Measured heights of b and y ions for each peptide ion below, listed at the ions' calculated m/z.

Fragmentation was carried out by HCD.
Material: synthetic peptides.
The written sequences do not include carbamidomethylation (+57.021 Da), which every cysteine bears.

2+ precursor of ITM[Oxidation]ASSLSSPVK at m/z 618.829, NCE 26
147.113 11 y1
215.139 31 b2
343.234 15 y3
362.174 9 b3
430.266 9 y4
433.212 12 b4
511.763 53 y10(2+)
517.298 20 y5
520.244 4 b5
562.287 100 y11(2+)
630.382 10 y6
717.414 31 y7
720.360 3 b7
804.446 68 y8
875.483 93 y9
894.424 4 b9
1022.519 66 y10
1090.545 4 b11
1123.566 15 y11

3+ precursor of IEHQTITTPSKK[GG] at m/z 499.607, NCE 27
243.134 3 b2
287.171 43 y4(2+)
305.153 3 b5(2+)
337.695 8 y5(2+)
361.695 3 b6(2+)
380.193 4 b3
389.251 5 y2
412.219 7 b7(2+)
462.743 2 b8(2+)
476.283 11 y3
508.251 5 b4
573.336 100 y4
609.299 26 b5
627.844 2 y10(2+)
674.383 19 y5
722.383 13 b6
775.431 21 y6
823.431 6 b7
924.479 3 b8

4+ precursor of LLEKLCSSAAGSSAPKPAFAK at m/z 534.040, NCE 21
227.175 13 b2
377.877 1 y12(3+)
379.217 1 b6(2+)
379.732 1 y7(2+)
401.556 1 y13(3+)
422.733 1 b7(2+)
466.250 2 b8(2+)
501.768 2 b9(2+)
502.282 2 y10(2+)
530.793 11 y11(2+)
533.308 4 y5
534.284 100 b16(3+)
537.287 1 b10(2+)
566.311 15 y12(2+)
593.314 5 y18(3+)
601.830 11 y13(2+)
636.328 93 y19(3+)
645.346 6 y14(2+)
674.023 32 y20(3+)
688.862 5 y15(2+)
758.456 2 y7
768.877 1 y16(2+)
825.419 2 y17(2+)

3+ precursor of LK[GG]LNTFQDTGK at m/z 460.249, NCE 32
147.113 25 y1
204.134 41 y2
292.182 3 b4(2+)
305.182 89 y3
342.706 7 b5(2+)
348.172 4 y6(2+)
356.229 30 b2
420.209 72 y4
469.313 16 b3
548.267 100 y5
583.356 20 b4
684.404 49 b5
695.336 42 y6
796.384 10 y7
831.472 4 b6
910.427 6 y8
1023.511 3 y9

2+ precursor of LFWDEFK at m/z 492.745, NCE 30
147.113 7 y1
261.160 14 b2
294.181 18 y2
423.224 9 y3
436.203 5 y6(2+)
538.251 12 y4
724.330 100 y5
871.398 40 y6

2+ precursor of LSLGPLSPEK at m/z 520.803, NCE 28
147.113 3 y1
201.123 37 b2
314.207 1 b3
335.692 32 y6(2+)
364.203 5 y7(2+)
371.229 8 b4
373.208 20 y3
420.745 24 y8(2+)
460.240 14 y4
464.261 3 y9(2+)
468.282 2 b5
573.324 3 y5
670.377 51 y6
727.398 100 y7
840.483 58 y8
927.515 40 y9

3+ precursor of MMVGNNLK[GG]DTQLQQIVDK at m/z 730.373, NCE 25
147.113 3 y1
262.140 6 y2
263.088 20 b2
361.208 6 y3
362.157 4 b3
474.292 3 y4
602.351 4 y5
673.813 2 b11(2+)
715.386 4 y11(2+)
730.409 100 y6
760.348 2 b7
771.928 2 y12(2+)
828.949 2 y13(2+)
843.493 9 y7
858.414 1 b14(2+)
885.971 2 y14(2+)
914.482 16 y15(2+)
964.016 28 y16(2+)
971.552 4 y8
1029.536 6 y17(2+)
1072.600 3 y9
1187.627 7 y10
1429.765 2 y11

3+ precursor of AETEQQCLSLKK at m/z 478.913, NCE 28
147.113 7 y1
201.087 25 b2
275.208 5 y2
302.135 2 b3
374.723 3 y6(2+)
388.292 3 y3
438.752 3 y7(2+)
475.324 15 y4
502.781 14 y8(2+)
567.303 12 y9(2+)
588.408 7 y5
617.827 100 y10(2+)
682.348 16 y11(2+)
748.439 10 y6
876.497 7 y7
1004.556 8 y8

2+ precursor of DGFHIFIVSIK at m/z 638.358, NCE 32
147.113 100 y1
260.197 30 y2
347.229 46 y3
446.297 26 y4
457.183 64 b4
478.800 95 y8(2+)
570.267 49 b5
580.845 25 y10(2+)
706.450 75 y6
717.336 45 b6
819.534 60 y7
830.420 53 b7
929.488 33 b8
956.593 27 y8
1016.520 40 b9

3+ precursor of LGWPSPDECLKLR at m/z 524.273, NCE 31
171.113 4 b2
175.119 4 y1
288.203 3 y2
357.192 8 b3
409.731 4 y6(2+)
416.298 2 y3
467.245 2 y7(2+)
515.771 100 y8(2+)
559.287 29 y9(2+)
607.814 96 y10(2+)
689.413 4 y5
700.853 4 y11(2+)
729.364 4 y12(2+)
818.455 6 y6
933.482 5 y7
1030.535 21 y8
1117.567 6 y9
1214.620 2 y10

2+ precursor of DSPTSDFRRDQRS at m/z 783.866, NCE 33
262.151 2 y2
390.210 50 y3
409.223 6 y6(2+)
482.757 32 y7(2+)
505.237 9 y4
531.752 6 b9(2+)
540.271 3 y8(2+)
589.265 4 b10(2+)
682.837 6 y11(2+)
726.353 90 y12(2+)
731.345 100 b12(2+)
906.395 6 b8
1062.496 5 b9
1079.534 3 y8
1177.523 10 b10

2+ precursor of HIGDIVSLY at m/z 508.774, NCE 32
182.081 100 y1
251.150 24 b2
295.165 27 y2
308.172 3 b3
361.695 12 b7(2+)
423.199 34 b4
536.283 79 b5
635.351 40 b6
722.383 71 b7
835.467 21 b8

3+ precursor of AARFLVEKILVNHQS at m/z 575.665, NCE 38
106.050 24 y1
143.081 8 b2
234.108 15 y2
243.109 5 y4(2+)
280.171 4 b5(2+)
299.183 14 b3
371.167 33 y3
446.251 16 b4
458.274 6 b8(2+)
485.210 22 y4
514.816 40 b9(2+)
559.335 53 b5
571.358 5 b10(2+)
584.279 17 y5
658.404 62 b6
697.363 31 y6
746.443 13 b13(2+)
787.446 100 b7
810.447 14 y7
915.541 52 b8

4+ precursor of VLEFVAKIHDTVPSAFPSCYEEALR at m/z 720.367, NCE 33
175.119 52 y1
213.160 55 b2
288.203 6 y2
342.202 37 b3
359.240 22 y3
470.713 6 y7(2+)
488.283 39 y4
489.271 33 b4
562.756 82 y9(2+)
576.824 10 b10(2+)
588.339 18 b5
617.325 65 y5
627.348 28 b11(2+)
659.376 12 b6
676.882 19 b12(2+)
725.409 8 b13(2+)
768.925 7 b14(2+)
780.389 80 y6
804.443 17 b15(2+)
877.977 11 b16(2+)
900.555 6 b8
940.419 61 y7
1027.451 82 y8
1124.504 100 y9
1352.757 29 b12